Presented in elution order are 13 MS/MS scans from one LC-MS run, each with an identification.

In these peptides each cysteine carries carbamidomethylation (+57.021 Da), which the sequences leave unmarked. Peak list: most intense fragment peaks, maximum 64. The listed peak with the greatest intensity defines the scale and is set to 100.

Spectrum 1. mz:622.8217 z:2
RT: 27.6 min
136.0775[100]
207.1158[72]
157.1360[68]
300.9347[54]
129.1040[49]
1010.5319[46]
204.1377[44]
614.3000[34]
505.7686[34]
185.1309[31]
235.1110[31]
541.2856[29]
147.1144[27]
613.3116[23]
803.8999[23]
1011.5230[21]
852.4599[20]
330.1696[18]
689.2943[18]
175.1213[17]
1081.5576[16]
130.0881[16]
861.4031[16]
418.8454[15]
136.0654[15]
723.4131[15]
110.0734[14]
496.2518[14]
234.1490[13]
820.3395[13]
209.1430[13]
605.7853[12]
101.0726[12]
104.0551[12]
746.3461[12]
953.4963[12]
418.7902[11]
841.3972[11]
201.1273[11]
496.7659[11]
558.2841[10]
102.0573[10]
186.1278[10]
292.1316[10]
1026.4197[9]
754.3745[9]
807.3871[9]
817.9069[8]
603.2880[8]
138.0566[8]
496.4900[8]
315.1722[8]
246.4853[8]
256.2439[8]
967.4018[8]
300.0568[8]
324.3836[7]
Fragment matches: 102.0573 = imm. E, 129.1040 = y1-H2O, 130.0881 = y1-NH3, 136.0775 = imm. Y, 147.1144 = y1, 186.1278 = y2-H2O, 204.1377 = y2, 207.1158 = a2, 235.1110 = b2, 292.1316 = b3, 315.1722 = y3-H2O, 330.1696 = internal-TEV, 496.2518 = y4, 496.7659 = y9-H2O^2, 505.7686 = y9^2, 541.2856 = y10^2, 603.2880 = b6-H2O, 614.3000 = parent-NH3^2, 723.4131 = y6, 852.4599 = y7, 953.4963 = y8, 1010.5319 = y9, 1081.5576 = y10
Best hit: YAGTEVKYEGK
Assignment confidence: very high

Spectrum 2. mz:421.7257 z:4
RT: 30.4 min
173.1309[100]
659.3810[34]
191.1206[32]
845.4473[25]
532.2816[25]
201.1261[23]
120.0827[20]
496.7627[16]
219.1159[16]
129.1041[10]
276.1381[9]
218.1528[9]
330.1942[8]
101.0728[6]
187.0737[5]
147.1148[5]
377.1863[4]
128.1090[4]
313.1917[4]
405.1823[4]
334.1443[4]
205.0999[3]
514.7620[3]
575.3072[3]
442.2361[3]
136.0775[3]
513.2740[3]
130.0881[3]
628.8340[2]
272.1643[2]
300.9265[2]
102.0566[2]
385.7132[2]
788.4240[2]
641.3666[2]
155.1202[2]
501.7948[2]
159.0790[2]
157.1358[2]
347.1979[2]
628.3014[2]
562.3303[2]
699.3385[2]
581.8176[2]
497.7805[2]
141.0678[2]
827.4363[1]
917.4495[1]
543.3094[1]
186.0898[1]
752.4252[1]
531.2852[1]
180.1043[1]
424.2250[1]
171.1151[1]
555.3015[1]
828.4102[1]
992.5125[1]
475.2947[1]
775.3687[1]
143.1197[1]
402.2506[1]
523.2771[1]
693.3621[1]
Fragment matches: 101.0728 = imm. Q, 102.0566 = imm. E, 120.0827 = imm. F, 157.1358 = a2, 402.2506 = y3, 497.7805 = y8^2, 555.3015 = y9^2, 628.8340 = y10^2, 693.3621 = y11^2, 752.4252 = y6
Best hit: IANEFDNKNHVQVR
Assignment confidence: high

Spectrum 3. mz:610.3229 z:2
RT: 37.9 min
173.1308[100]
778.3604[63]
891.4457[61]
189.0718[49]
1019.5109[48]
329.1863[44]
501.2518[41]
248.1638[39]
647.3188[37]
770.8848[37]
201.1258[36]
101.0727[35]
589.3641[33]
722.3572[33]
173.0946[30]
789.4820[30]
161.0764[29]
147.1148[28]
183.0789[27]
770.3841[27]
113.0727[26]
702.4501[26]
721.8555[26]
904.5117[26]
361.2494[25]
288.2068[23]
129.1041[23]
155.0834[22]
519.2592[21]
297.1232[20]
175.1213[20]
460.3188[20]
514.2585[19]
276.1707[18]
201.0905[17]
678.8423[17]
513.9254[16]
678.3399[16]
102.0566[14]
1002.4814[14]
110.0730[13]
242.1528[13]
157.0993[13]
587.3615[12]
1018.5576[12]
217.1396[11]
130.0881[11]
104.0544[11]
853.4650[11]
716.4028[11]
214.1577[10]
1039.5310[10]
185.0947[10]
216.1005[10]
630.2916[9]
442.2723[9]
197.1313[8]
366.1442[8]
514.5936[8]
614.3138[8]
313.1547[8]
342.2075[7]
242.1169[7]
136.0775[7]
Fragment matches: 101.0727 = imm. Q, 102.0566 = imm. E, 104.0544 = imm. M, 173.1308 = a2, 175.1213 = y1, 201.1258 = b2, 276.1707 = y2, 329.1863 = b3, 442.2723 = b4, 501.2518 = y8-H2O^2, 519.2592 = y4, 630.2916 = y5-NH3, 647.3188 = y5, 778.3604 = y6, 891.4457 = y7, 1002.4814 = y8-NH3, 1019.5109 = y8
Best hit: SIQLMQNETR
Assignment confidence: high
Probably mixed in: EANNSIEVITK, charge 2, m/z 609.33; its peaks: 147.1148 = y1, 201.0905 = b2, 248.1638 = y2, 361.2494 = y3, 460.3188 = y4, 589.3641 = y5, 702.4501 = y6, 789.4820 = y7

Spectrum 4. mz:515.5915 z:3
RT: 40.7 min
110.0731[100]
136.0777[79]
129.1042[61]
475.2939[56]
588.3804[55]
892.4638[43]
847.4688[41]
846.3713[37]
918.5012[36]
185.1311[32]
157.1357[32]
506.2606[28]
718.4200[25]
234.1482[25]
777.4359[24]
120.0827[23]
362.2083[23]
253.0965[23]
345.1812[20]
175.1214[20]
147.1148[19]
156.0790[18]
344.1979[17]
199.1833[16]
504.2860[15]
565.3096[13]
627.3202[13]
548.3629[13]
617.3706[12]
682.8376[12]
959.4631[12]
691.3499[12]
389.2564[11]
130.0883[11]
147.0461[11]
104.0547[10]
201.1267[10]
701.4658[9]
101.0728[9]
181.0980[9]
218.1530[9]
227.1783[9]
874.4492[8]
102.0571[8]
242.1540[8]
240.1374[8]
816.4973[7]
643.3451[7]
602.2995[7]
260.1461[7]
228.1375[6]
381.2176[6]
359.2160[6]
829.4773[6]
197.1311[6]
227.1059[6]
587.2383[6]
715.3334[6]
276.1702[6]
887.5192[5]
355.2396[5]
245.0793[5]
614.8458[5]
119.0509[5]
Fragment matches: 101.0728 = imm. Q, 102.0571 = imm. E, 120.0827 = imm. F, 129.1042 = y1-H2O, 130.0883 = y1-NH3, 136.0777 = imm. Y, 147.1148 = y1, 201.1267 = y2-NH3, 218.1530 = y2, 381.2176 = y3, 627.3202 = y10^2, 682.8376 = y11-NH3^2, 691.3499 = y11^2
Best hit: YQDRPDFIEYAK
Assignment confidence: high
Probably mixed in: MKVQDEDILIQSK, charge 3, m/z 516.28; its peaks: 234.1482 = y2, 260.1461 = b2, 359.2160 = b3, 362.2083 = y3, 475.2939 = y4, 588.3804 = y5, 701.4658 = y6, 816.4973 = y7, 959.4631 = b8

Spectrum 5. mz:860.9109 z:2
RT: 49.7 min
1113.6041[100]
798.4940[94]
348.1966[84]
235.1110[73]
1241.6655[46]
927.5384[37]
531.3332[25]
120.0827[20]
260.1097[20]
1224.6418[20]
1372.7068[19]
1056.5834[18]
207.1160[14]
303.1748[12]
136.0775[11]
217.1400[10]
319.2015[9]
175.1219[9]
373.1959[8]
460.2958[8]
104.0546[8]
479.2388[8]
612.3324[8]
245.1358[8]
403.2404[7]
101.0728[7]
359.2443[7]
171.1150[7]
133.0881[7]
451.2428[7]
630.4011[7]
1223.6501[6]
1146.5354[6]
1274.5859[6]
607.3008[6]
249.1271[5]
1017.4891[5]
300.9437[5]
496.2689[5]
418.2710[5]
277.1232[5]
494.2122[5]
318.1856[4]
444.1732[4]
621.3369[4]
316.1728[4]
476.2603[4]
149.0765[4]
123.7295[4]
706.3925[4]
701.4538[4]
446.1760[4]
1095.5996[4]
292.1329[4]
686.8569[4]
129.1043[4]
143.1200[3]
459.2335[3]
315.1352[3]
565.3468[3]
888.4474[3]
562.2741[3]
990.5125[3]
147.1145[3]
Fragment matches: 101.0728 = imm. Q, 120.0827 = imm. F, 129.1043 = y1-H2O, 136.0775 = imm. Y, 143.1200 = a2, 147.1145 = y1, 171.1150 = b2, 318.1856 = b3, 319.2015 = y3, 418.2710 = y4, 565.3468 = y5, 888.4474 = y7, 1017.4891 = y8, 1146.5354 = y9, 1274.5859 = y10
Best hit: VAFEQEECYFVTAK
Assignment confidence: high

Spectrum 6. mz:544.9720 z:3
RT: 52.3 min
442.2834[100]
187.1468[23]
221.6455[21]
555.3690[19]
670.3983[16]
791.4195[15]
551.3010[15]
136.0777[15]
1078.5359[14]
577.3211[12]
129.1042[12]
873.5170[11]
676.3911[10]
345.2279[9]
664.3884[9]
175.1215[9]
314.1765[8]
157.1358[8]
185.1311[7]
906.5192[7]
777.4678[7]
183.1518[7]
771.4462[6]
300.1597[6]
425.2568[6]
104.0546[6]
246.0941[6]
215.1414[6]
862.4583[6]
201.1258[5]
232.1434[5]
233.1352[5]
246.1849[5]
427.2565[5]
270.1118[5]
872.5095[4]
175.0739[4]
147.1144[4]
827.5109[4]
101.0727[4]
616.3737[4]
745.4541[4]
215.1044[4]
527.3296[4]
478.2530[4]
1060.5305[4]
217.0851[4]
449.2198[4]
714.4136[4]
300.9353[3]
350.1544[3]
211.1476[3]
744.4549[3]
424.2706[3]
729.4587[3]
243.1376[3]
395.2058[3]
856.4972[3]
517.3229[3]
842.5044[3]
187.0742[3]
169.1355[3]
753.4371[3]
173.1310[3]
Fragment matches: 136.0777 = imm. Y, 175.1215 = y1, 183.1518 = internal-IP-CO, 187.0742 = internal-DA, 211.1476 = internal-IP, 215.1044 = internal-VD, 217.0851 = internal-TD, 221.6455 = y4^2, 232.1434 = y2, 345.2279 = y3, 350.1544 = internal-WY, 424.2706 = y4-H2O, 425.2568 = y4-NH3, 442.2834 = y4, 478.2530 = b3, 555.3690 = y5, 577.3211 = b4, 670.3983 = y6, 676.3911 = b5, 753.4371 = y7-H2O, 771.4462 = y7, 791.4195 = b6, 862.4583 = b7, 1060.5305 = b9-H2O, 1078.5359 = b9
Best hit: KWYVVDATDIPLGR
Assignment confidence: very high
Probably mixed in: ALELIGVGYR, charge 2, m/z 545.82; its peaks: 185.1311 = b2, 314.1765 = b3, 551.3010 = y5, 664.3884 = y6, 777.4678 = y7, 906.5192 = y8

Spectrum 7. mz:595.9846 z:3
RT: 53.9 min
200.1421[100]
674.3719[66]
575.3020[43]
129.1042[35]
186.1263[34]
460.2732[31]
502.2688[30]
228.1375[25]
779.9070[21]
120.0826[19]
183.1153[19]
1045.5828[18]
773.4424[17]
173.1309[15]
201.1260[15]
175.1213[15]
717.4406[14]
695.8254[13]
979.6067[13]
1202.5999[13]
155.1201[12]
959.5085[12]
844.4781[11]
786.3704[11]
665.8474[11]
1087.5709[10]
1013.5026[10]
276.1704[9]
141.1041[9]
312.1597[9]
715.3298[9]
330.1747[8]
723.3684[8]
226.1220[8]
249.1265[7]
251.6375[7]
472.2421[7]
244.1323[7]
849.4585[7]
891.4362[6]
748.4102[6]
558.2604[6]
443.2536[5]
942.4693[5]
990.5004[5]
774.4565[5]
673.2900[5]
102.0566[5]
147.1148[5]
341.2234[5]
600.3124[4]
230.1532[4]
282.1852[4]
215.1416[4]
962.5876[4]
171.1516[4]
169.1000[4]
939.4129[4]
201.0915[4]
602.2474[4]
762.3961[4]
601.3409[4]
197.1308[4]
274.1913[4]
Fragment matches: 175.1213 = y1, 200.1421 = a2, 228.1375 = b2, 244.1323 = internal-DK, 274.1913 = y2, 341.2234 = b3, 460.2732 = y3, 575.3020 = y4, 665.8474 = y12^2, 674.3719 = y5, 723.3684 = y13^2, 773.4424 = y6, 779.9070 = y14^2, 844.4781 = y7, 942.4693 = b9, 959.5085 = y8, 1013.5026 = b10, 1087.5709 = y10, 1202.5999 = y11
Best hit: NILDKDGADAVVDWVR
Assignment confidence: very high

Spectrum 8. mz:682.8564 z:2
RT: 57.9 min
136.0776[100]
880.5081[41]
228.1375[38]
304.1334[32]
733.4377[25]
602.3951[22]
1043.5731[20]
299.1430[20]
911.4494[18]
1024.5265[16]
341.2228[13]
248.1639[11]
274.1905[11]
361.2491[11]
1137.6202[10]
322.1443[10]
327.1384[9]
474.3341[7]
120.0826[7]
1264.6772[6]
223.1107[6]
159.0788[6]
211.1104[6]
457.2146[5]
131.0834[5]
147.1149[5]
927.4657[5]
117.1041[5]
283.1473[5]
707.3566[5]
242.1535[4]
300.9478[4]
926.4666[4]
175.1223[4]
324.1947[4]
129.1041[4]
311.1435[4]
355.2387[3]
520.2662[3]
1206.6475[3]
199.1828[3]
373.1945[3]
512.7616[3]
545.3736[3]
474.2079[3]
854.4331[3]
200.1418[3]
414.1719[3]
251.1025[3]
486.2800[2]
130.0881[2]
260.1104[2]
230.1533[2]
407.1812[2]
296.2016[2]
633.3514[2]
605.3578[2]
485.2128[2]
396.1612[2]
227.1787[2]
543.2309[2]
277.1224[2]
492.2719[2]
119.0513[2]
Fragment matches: 120.0826 = imm. F, 129.1041 = y1-H2O, 130.0881 = y1-NH3, 131.0834 = a2, 136.0776 = imm. Y, 147.1149 = y1, 159.0788 = b2, 199.1828 = internal-LL-CO, 227.1787 = internal-LL, 230.1533 = y2-H2O, 242.1535 = internal-GAL, 248.1639 = y2, 260.1104 = internal-MGA, 283.1473 = internal-YF-CO, 299.1430 = internal-YY-CO, 304.1334 = b3-H2O, 311.1435 = internal-YF, 322.1443 = b3, 327.1384 = internal-YY, 355.2387 = internal-GALL, 361.2491 = y3, 373.1945 = internal-MGAL, 396.1612 = internal-SYY-H2O, 407.1812 = internal-FMGA, 414.1719 = internal-SYY, 457.2146 = a4, 474.2079 = internal-YYF, 474.3341 = y4, 485.2128 = b4, 545.3736 = y5, 602.3951 = y6, 733.4377 = y7, 880.5081 = y8, 1043.5731 = y9, 1206.6475 = y10
Best hit: ASYYFMGALLTK
Assignment confidence: very high

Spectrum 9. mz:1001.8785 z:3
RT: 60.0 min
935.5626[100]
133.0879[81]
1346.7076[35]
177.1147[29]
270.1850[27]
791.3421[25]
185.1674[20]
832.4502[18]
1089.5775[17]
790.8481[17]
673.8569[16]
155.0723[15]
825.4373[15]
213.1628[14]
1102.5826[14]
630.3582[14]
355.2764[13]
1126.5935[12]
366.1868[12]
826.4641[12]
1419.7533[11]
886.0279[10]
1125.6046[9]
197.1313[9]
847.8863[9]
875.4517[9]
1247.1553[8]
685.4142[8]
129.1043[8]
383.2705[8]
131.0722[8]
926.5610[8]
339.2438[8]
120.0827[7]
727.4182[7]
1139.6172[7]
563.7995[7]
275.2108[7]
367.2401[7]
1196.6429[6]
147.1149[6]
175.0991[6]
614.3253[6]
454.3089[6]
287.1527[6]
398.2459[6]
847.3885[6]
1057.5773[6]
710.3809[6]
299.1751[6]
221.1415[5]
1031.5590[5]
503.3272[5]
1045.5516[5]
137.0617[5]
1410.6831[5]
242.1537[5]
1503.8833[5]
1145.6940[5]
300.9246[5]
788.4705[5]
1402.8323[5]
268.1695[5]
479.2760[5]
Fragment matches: 120.0827 = imm. F, 129.1043 = y1-H2O, 147.1149 = y1, 185.1674 = a2, 213.1628 = b2, 270.1850 = b3, 299.1751 = internal-GLQ, 339.2438 = internal-PLK, 355.2764 = a4, 383.2705 = b4, 398.2459 = internal-VGLQ, 673.8569 = y13^2, 685.4142 = internal-PLKQAF, 710.3809 = b7-NH3, 875.4517 = y8, 1045.5516 = y10, 1057.5773 = y20-CH4SO^2, 1089.5775 = y20^2, 1102.5826 = y11, 1247.1553 = y23^2, 1346.7076 = y13
Best hit: IVGLQTDVPLKQAFM(ox)PFGGINMANNALK
Assignment confidence: high

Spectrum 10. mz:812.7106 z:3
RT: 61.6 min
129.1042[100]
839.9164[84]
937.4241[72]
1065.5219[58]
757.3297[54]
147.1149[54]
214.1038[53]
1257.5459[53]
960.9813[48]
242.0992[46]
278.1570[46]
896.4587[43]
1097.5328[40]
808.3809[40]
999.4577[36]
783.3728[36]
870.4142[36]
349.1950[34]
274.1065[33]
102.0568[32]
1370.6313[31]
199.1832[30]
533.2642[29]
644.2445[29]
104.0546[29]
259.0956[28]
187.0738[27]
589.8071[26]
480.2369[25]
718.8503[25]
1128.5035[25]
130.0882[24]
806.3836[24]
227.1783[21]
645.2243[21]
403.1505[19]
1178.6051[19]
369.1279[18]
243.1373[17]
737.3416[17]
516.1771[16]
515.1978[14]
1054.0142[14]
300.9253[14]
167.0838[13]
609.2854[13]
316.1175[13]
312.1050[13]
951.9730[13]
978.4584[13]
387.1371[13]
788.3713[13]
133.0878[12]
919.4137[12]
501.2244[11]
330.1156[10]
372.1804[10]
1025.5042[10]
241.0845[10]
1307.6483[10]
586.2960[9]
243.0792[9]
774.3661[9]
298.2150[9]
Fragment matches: 102.0568 = imm. E, 104.0546 = imm. M, 129.1042 = y1-H2O, 130.0882 = y1-NH3, 147.1149 = y1, 187.0738 = internal-GE, 199.1832 = internal-IL-CO, 227.1783 = internal-IL, 241.0845 = internal-EE-H2O, 243.1373 = internal-EI, 259.0956 = internal-EE, 274.1065 = internal-SGE, 278.1570 = y2, 312.1050 = b3-H2O, 316.1175 = internal-GEE, 330.1156 = b3, 349.1950 = y3, 369.1279 = b4-H2O, 372.1804 = internal-EEI, 387.1371 = b4, 403.1505 = internal-SGEE, 480.2369 = y4, 501.2244 = internal-LEEE, 516.1771 = b5, 533.2642 = y9^2, 589.8071 = y10^2, 609.2854 = y5, 645.2243 = b6, 718.8503 = y12^2, 737.3416 = y6, 774.3661 = y13-H2O^2, 783.3728 = y13^2, 808.3809 = y7, 839.9164 = y14^2, 896.4587 = y15^2, 919.4137 = y8-H2O, 937.4241 = y8, 951.9730 = y16-H2O^2, 960.9813 = y16^2, 1025.5042 = y17^2, 1054.0142 = y18^2, 1065.5219 = y9, 1097.5328 = y19^2, 1178.6051 = y10, 1307.6483 = y11
Best hit: (pyro)-QMSGEEILEEEIKEAQEMAMK
Assignment confidence: high

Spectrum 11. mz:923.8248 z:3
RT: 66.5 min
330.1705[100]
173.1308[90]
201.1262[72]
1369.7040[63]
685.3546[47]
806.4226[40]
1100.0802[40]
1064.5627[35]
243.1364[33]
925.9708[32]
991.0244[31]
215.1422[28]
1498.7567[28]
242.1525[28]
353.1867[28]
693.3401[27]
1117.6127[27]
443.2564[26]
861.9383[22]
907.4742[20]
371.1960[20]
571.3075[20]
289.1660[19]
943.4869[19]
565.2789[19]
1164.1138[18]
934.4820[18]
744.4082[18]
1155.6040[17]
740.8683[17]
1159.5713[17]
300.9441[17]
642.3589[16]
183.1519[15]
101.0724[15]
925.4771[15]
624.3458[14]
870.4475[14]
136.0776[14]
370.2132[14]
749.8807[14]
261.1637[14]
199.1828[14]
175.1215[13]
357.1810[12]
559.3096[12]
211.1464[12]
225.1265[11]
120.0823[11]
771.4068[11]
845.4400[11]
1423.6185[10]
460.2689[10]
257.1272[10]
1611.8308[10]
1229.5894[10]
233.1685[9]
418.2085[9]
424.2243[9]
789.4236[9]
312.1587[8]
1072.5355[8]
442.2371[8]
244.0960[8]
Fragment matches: 101.0724 = imm. Q, 120.0823 = imm. F, 173.1308 = a2, 175.1215 = y1, 183.1519 = internal-PL-CO, 201.1262 = b2, 211.1464 = internal-PL, 215.1422 = internal-IE-CO, 225.1265 = internal-IE-H2O, 233.1685 = internal-FL-CO, 242.1525 = internal-LQ, 243.1364 = internal-IE, 244.0960 = internal-EN, 257.1272 = internal-QQ, 261.1637 = internal-FL, 289.1660 = y2, 312.1587 = b3-H2O, 330.1705 = b3, 353.1867 = internal-ELQ-H2O, 370.2132 = internal-LQQ, 371.1960 = internal-ELQ, 418.2085 = y3, 442.2371 = internal-ELQA, 443.2564 = b4, 565.2789 = y4, 571.3075 = b5, 624.3458 = b6-H2O, 642.3589 = b6, 685.3546 = y11^2, 693.3401 = y5, 740.8683 = y12-H2O^2, 749.8807 = y12^2, 771.4068 = b7-H2O, 789.4236 = b7, 806.4226 = y6, 861.9383 = y14-NH3^2, 870.4475 = y14^2, 925.4771 = y7-H2O, 925.9708 = y15-NH3^2, 934.4820 = y15^2, 943.4869 = y7, 991.0244 = y16^2, 1064.5627 = y17^2, 1072.5355 = y8, 1100.0802 = y18^2, 1155.6040 = y19-NH3^2, 1159.5713 = y9, 1164.1138 = y19^2, 1369.7040 = y11, 1498.7567 = y12, 1611.8308 = y13
Best hit: SIELQAFLQQIEPLSEHIQFENR
Assignment confidence: very high

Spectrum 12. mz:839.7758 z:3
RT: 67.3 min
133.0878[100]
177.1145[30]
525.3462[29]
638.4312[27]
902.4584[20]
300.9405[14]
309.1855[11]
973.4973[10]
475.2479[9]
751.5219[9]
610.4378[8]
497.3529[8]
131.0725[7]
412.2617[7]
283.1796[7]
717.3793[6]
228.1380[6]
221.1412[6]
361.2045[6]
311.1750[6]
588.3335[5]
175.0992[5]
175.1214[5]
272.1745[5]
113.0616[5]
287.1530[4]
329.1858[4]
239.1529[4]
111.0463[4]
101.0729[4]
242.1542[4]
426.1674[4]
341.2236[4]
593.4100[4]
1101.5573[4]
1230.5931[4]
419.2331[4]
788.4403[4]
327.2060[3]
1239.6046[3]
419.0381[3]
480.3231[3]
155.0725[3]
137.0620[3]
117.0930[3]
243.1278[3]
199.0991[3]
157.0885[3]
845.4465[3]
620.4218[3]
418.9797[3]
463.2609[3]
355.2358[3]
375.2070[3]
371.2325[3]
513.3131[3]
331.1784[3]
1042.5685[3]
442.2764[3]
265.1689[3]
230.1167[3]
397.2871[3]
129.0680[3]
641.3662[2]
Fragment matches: 101.0729 = imm. Q, 175.1214 = y1, 311.1750 = b3-H2O, 329.1858 = b3, 361.2045 = y2, 442.2764 = b4, 475.2479 = y3, 513.3131 = b5, 588.3335 = y4, 641.3662 = b6, 717.3793 = y5, 788.4403 = b7, 902.4584 = y7, 973.4973 = y8, 1042.5685 = b10-NH3, 1101.5573 = y9, 1230.5931 = y10
Best hit: VTQIAQFLGTVEEQAGQEINWR
Assignment confidence: very high

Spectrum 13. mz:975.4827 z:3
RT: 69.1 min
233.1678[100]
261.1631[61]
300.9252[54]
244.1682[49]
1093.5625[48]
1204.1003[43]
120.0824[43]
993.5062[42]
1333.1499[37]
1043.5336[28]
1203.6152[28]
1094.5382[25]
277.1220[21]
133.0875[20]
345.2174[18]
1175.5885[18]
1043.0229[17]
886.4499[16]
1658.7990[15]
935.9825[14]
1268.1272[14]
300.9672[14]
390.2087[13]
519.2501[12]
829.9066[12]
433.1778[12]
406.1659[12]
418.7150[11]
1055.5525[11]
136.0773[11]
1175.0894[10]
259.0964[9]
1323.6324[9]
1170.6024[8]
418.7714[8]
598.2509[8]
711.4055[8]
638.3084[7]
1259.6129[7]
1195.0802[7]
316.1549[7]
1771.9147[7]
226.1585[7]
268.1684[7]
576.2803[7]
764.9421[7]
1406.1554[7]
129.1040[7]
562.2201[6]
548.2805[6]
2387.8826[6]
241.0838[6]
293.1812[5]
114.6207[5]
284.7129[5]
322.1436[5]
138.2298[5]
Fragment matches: 120.0824 = imm. F, 129.1040 = y1-H2O, 136.0773 = imm. Y, 226.1585 = y2-H2O, 233.1678 = a2, 241.0838 = internal-EE-H2O, 244.1682 = y2, 259.0964 = internal-EE, 261.1631 = b2, 277.1220 = internal-FE, 316.1549 = internal-TVD, 322.1436 = internal-GYT, 345.2174 = y3, 390.2087 = b3, 406.1659 = internal-FEE, 519.2501 = b4, 548.2805 = a5, 576.2803 = b5, 829.9066 = y14^2, 886.4499 = y15^2, 935.9825 = y16^2, 993.5062 = y17^2, 1043.0229 = y18^2, 1043.5336 = y18^2 M+1, 1055.5525 = y9, 1093.5625 = y19^2, 1170.6024 = y10, 1175.0894 = y20^2, 1175.5885 = y20^2 M+1, 1195.0802 = y21-NH3^2, 1203.6152 = y21^2, 1259.6129 = y22-NH3^2, 1268.1272 = y22^2, 1323.6324 = y23-H2O^2, 1406.1554 = y24^2, 1658.7990 = y14, 1771.9147 = y15
Best hit: IFEEGYTVDVINCTIDHELSLMTPK
Assignment confidence: very high

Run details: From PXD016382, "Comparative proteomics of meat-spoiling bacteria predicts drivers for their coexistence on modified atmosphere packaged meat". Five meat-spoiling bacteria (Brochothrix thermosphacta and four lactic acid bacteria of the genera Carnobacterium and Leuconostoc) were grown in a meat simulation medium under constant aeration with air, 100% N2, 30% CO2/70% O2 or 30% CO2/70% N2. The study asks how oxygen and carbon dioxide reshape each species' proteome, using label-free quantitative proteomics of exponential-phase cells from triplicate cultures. Recorded for this sample: material: bacterial cells; medium: meat simulation medium; time: exponential growth phase. Proteins were proteolysed with trypsin. Tandem mass spectra were obtained on Q Exactive HF-X by means of HCD fragmentation.